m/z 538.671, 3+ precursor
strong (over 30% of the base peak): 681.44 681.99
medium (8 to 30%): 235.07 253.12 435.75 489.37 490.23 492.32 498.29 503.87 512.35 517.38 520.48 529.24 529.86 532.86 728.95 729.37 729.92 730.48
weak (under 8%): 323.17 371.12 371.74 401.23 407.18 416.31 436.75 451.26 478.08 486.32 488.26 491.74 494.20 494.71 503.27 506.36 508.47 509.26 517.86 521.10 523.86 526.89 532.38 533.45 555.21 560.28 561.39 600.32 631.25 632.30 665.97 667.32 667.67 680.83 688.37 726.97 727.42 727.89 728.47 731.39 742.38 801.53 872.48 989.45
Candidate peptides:
  (tmtpro)-NLVGIAGK(tmtpro)PH, 99%
Modified residues: a TMTpro tag on the N-terminus and a TMTpro tag on K8
Chemical formula: C61[13C]14H126N16[15N]4O18
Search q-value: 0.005
Neutral mass: 1612.991 Da
Order not fixed by the main ion series: N1-L2, G7-K8
Fragment annotation: y2 253.12, y4 742.38, y7^2 492.32, b2 532.38, b4 688.37, b5 801.53, b6 872.48, b8^2 681.44, b9^2 729.92, y2-18 235.07, p-18^3 532.86

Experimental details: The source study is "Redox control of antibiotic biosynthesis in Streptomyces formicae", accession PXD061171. Sample source (organism): Streptomyces formicae. Recorded for this sample: material: whole-cell biomass; medium: SFM agar; time: 5 days growth. Digested with trypsin. Spectra were acquired by CID fragmentation; the instrument was Orbitrap Eclipse. Expect fragment mass errors of up to 0.5 m/z.